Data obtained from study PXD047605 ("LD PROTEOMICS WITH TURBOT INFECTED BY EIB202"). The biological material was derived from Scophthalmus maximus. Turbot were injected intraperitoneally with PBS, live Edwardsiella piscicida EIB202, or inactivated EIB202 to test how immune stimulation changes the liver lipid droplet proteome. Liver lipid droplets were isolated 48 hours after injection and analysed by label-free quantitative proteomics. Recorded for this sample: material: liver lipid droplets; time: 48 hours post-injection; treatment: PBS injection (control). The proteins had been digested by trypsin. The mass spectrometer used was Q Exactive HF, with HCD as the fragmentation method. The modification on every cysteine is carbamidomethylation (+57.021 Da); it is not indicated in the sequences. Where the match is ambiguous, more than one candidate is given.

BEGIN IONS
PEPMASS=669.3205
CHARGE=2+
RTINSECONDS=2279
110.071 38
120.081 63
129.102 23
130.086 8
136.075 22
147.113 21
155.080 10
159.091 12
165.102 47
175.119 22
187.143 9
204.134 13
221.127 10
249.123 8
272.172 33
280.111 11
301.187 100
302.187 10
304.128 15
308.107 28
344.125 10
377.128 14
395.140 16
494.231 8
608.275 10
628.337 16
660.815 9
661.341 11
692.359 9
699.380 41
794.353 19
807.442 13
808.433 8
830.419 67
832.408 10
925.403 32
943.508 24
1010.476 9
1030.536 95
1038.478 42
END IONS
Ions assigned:
175.119: y1 +R
272.172: y2 +P
628.337: y5 +ENI
699.380: y6 +A
830.419: y7 +M
943.508: y8 +I
1030.536: y9 +S
308.107: b2 +FC
395.140: b3 +S
377.128: b3-H2O
280.111: a2
120.081: immonium F
Top hit: FCSIMAENIPR
Estimated probability: 99%
Modifications: only the fixed ones | Elemental formula: C57H92N16O17S2 | Precursor error: -0.2 ppm | Intensity explained: 45% | Bond coverage: 7 of 10 | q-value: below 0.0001 | Neutral mass: 1336.626 Da | Residues whose order the peaks leave open: F1-C2, E7-I9